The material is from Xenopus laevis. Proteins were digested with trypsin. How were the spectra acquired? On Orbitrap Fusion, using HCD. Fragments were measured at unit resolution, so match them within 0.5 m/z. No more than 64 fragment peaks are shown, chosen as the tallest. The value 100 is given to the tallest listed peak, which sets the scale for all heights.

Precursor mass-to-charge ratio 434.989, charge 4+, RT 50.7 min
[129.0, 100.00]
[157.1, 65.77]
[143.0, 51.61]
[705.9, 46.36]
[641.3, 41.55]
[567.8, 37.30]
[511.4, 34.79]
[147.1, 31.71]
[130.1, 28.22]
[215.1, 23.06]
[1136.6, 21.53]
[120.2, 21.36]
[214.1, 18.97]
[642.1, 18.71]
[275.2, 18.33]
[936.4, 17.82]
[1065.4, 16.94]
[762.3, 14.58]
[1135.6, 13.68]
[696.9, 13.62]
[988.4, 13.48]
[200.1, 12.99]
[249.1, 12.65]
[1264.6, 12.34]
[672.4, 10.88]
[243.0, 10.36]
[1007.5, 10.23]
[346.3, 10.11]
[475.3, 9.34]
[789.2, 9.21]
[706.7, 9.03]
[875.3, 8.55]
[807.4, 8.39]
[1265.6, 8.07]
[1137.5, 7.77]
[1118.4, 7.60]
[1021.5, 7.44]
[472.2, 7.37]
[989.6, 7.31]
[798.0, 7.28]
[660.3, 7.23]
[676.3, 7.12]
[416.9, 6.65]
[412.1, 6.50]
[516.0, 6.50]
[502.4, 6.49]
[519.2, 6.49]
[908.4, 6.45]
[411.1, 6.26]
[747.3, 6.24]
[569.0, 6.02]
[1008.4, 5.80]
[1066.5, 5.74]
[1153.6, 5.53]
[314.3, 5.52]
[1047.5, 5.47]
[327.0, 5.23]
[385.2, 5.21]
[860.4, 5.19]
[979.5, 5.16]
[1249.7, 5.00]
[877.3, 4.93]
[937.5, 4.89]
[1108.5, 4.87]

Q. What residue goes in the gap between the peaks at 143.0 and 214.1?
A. Delta = 71.1; match: alanine (A) (residue mass 71.0).

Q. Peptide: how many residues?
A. Peptide length = 15 residues.

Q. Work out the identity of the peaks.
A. 147.1 -> y1; 275.2 -> y2; 346.3 -> y3; 475.3 -> y4; 1021.5 -> y8; 511.4 -> y8^2+; 641.3 -> y10^2+; 705.9 -> y11^2+; 762.3 -> y12^2+; 798.0 -> y13^2+; 143.0 -> b2; 214.1 -> b3; 129.0 -> y1-H2O; 502.4 -> y8-H2O^2+; 1264.6 -> y10-NH3; 120.2 -> immonium F; 1265.6 -> y10-NH3 isotope

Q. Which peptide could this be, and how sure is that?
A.
- AAALEFLNRFEEAKK: confident, 99%

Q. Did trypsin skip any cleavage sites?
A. 2, after R9 and K14.

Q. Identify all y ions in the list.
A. y1, y2, y3, y4, y8, y10, y11, y12 and y13.

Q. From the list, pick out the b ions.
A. b2 and b3.

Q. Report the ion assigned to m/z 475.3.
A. Identity of m/z 475.3: y4 - the last 4 residues (EAKK), charge 1+.